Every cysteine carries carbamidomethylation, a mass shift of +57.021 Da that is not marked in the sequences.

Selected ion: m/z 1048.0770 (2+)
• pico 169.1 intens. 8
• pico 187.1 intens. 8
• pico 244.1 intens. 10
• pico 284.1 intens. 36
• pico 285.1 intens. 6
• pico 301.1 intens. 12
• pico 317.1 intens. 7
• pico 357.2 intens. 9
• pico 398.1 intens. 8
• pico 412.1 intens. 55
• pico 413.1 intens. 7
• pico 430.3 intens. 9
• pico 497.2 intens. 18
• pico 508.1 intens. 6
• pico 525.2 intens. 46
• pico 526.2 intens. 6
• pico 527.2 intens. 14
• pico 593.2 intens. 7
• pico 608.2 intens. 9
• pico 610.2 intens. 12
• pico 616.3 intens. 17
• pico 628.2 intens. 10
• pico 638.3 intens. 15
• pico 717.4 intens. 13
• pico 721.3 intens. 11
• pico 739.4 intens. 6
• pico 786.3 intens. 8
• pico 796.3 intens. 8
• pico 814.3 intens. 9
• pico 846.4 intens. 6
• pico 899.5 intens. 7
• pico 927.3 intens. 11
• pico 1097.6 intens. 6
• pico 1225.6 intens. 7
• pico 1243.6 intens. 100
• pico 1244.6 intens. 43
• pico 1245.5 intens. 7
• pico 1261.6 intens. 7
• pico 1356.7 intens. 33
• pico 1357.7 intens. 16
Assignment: TLPADQIIPTAQETWLGLK
How sure: 90%
Calculated mass: 2094.1361 Da
Share of listed intensity explained: 60%
Bond coverage: 7 of 18
Termini: one end was not made by the enzyme
Fragment assignments: 187.1 is a2+, 284.1 is a3+, 317.1 is y3+, 412.1 is y4-H2O+, 413.1 is y4-H2O+ isotope, 430.3 is y4+, 608.2 is b6-H2O+, 616.3 is y5+, 717.4 is y6+, 721.3 is b7-H2O+, 739.4 is b7+, 846.4 is y7+, 1225.6 is y11-H2O+, 1243.6 is y11+, 1244.6 is y11+ isotope, 1356.7 is y12+, 1357.7 is y12+ isotope

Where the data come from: The proteins were cleaved with trypsin. For these spectra the fragmentation method was HCD. Fragment masses are of low resolution, good to about 0.5 m/z.